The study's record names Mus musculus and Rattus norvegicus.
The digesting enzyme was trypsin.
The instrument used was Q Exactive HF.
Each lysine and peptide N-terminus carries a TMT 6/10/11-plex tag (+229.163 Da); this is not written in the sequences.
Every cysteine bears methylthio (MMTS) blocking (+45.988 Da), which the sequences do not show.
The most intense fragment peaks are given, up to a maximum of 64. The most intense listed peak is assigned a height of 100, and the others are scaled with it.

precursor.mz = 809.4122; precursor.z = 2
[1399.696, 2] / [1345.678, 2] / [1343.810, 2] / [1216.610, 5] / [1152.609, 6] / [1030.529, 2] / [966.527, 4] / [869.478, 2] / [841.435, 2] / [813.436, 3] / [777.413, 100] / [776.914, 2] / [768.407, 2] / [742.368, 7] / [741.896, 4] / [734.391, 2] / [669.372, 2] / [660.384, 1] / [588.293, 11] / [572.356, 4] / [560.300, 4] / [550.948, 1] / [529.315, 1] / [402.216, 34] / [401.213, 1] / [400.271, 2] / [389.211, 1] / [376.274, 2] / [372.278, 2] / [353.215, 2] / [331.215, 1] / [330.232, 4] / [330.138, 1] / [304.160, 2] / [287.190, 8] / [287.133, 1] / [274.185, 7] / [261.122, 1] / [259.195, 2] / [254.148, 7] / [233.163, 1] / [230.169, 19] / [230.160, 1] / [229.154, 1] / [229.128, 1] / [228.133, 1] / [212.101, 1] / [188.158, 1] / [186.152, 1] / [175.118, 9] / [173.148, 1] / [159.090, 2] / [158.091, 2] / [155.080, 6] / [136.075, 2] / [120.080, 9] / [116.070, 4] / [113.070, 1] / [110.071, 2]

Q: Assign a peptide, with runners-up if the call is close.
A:
  GDWPGVVLNM[Oxidation]ER | very strong, 99%

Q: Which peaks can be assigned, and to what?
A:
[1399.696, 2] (?) / [1345.678, 2] (?) / [1343.810, 2] (?) / [1216.610, 5] (y10) / [1152.609, 6] (y10-CH4SO) / [1030.529, 2] (y9) / [966.527, 4] (y9-CH4SO) / [869.478, 2] (y8-CH4SO) / [841.435, 2] (b6) / [813.436, 3] (a6) / [777.413, 100] (precursor-CH4SO++) / [776.914, 2] (?) / [768.407, 2] (?) / [742.368, 7] (b5) / [741.896, 4] (?) / [734.391, 2] (?) / [669.372, 2] (?) / [660.384, 1] (?) / [588.293, 11] (b3) / [572.356, 4] (?) / [560.300, 4] (a3) / [550.948, 1] (?) / [529.315, 1] (?) / [402.216, 34] (b2) / [401.213, 1] (?) / [400.271, 2] (?) / [389.211, 1] (?) / [376.274, 2] (?) / [372.278, 2] (?) / [353.215, 2] (internal-PGVV) / [331.215, 1] (?) / [330.232, 4] (?) / [330.138, 1] (?) / [304.160, 2] (y2) / [287.190, 8] (b1) / [287.133, 1] (y2-NH3) / [274.185, 7] (?) / [261.122, 1] (?) / [259.195, 2] (a1) / [254.148, 7] (internal-PGV) / [233.163, 1] (?) / [230.169, 19] (intact tag) / [230.160, 1] (?) / [229.154, 1] (?) / [229.128, 1] (?) / [228.133, 1] (?) / [212.101, 1] (?) / [188.158, 1] (?) / [186.152, 1] (?) / [175.118, 9] (y1) / [173.148, 1] (?) / [159.090, 2] (immonium W) / [158.091, 2] (y1-NH3) / [155.080, 6] (?) / [136.075, 2] (?) / [120.080, 9] (?) / [116.070, 4] (?) / [113.070, 1] (?) / [110.071, 2] (?)

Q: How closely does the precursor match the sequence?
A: Theory gives m/z 809.4165; the error is then -5.3 ppm.

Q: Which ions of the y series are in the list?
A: y1, y2, y9 and y10.

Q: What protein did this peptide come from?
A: Prolyl 3-hydroxylase 1 (P3h1, Q3V1T4, Mus musculus), residues 50 to 61; number of other genes with the same peptide: 2.

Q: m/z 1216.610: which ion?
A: The ion observed at m/z 1216.610 is y10. It represents the last 10 residues (WPGVVLNMER), charge 1+.